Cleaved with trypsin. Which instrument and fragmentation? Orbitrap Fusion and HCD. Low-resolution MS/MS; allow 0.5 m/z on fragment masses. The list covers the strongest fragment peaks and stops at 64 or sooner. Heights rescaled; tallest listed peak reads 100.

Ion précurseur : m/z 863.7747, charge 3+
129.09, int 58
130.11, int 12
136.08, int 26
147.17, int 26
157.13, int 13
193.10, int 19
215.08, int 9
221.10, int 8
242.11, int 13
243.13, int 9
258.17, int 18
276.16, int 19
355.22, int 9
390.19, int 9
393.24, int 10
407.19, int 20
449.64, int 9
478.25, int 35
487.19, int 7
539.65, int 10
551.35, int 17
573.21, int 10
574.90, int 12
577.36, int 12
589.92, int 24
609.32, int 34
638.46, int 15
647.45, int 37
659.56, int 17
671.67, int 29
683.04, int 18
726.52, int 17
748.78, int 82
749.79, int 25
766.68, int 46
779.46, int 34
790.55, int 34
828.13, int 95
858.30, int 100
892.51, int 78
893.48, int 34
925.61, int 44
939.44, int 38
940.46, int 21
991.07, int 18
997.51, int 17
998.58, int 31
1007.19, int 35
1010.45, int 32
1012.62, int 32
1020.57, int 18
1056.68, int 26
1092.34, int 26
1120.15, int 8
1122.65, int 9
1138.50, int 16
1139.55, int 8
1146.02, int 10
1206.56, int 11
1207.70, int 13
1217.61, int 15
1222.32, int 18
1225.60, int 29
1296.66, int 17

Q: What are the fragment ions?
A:
- 147.17: y1 +K
- 276.16: y2 +E
- 407.19: y3 +M
- 478.25: y4 +A
- 577.36: y5 +V
- 939.44: y8 +AQY
- 1010.45: y9 +A
- 1138.50: y10 +Q
- 1225.60: y11 +S
- 1296.66: y12 +A
- 991.07: y19++
- 393.24: b3 +RHV
- 609.32: b5 +TD
- 779.46: b7 +GL
- 892.51: b8 +L
- 1020.57: b9 +K
- 539.65: b10++ +G
- 589.92: b11++ +T
- 647.45: b12++ +D
- 683.04: b13++ +A
- 726.52: b14++ +S
- 790.55: b15++ +Q
- 574.90: b17+++ +AA
- 925.61: b18++ +Q
- 1007.19: b19++ +Y
- 1056.68: b20++ +V
- 1092.34: b21++ +A
- 1222.32: b23++ +ME
- 258.17: y2-H2O
- 638.46: b12-H2O++
- 129.09: a1 or y1-H2O
- 390.19: y3-NH3 or b7++
- 136.08: imm(Y)
- 893.48: b8 13C
- 940.46: y8 13C

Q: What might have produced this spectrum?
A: RHVTDGLLKGTDASQAAQYVAMEK - firm, 99%

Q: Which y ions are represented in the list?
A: y1, y2, y3, y4, y5, y8, y9, y10, y11, y12 and y19.

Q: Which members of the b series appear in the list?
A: b3, b5, b7, b8, b9, b10, b11, b12, b13, b14, b15, b17, b18, b19, b20, b21 and b23.

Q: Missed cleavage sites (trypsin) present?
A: 2 skipped, after R1 and K9.